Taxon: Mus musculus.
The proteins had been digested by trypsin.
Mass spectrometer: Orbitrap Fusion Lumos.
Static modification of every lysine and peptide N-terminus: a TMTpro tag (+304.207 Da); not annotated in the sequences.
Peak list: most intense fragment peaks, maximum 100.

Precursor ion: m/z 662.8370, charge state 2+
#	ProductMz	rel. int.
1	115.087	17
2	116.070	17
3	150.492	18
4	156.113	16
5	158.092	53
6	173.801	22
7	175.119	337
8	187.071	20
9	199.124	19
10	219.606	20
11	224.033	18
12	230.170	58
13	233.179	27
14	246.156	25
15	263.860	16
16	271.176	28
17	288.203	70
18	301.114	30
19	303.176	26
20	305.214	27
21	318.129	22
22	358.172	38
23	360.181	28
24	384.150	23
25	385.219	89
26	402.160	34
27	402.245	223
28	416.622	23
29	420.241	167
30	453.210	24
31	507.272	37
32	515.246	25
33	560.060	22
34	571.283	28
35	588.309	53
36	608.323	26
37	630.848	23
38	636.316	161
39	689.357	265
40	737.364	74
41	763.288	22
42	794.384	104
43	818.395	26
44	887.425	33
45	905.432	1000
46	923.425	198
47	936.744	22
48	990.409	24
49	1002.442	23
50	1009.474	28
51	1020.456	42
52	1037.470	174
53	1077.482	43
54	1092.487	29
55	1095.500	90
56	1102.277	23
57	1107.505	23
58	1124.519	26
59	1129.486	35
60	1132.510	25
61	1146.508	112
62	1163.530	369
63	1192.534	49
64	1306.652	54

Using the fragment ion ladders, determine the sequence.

At charge 2+, a precursor m/z of 662.8370 gives a neutral mass of 1323.659 Da.

y ladder (C-terminus first), start = water + proton (19.018):
y1 175.119: +156.101 = R
y2 288.203: +113.084 = L/I
y3 402.245: +114.042 = N
y 588.309: +186.064 = a gap that fits W, or A + D, or E + G (order open)
y 689.357: +101.048 = T
y 818.395: +129.038 = E
y 905.432: +87.037 = S
Taking the last y ion from MH+ leaves 419.23 = D with the terminal +304.21

b series, read from the N-terminus, beginning at a proton (1.007):
b1 420.241: +419.234 = D with the terminal +304.21
b2 507.272: +87.031 = S
b3 636.316: +129.044 = E
b4 737.364: +101.048 = T
b5 794.384: +57.020 = G
b6 923.425: +129.041 = E
b7 1037.470: +114.045 = N
Subtracting water and the last b ion from MH+: 269.19 = a gap that fits L/I + R (order open)

The matching peptide is DSETGENIR; 1323.659 Da is its calculated mass. These steps cannot tell L from I.

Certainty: secure, 99%
What each peak is:
- y1, 175.119
- y2, 288.203
- y3, 402.245
- y5, 588.309
- y6, 689.357
- y7, 818.395
- y8, 905.432
- b1, 420.241
- b2, 507.272
- b3, 636.316
- b4, 737.364
- b5, 794.384
- b6, 923.425
- b7, 1037.470
- y1-NH3, 158.092
- y2-NH3, 271.176
- y3-NH3, 385.219
- y5-NH3, 571.283
- y8-H2O, 887.425
- a3, 608.323
- a7, 1009.474
- GE internal, 187.071
- GEN internal, 301.114
- SET internal, 318.129
- TGEN internal, 402.160
- whole tag, 305.214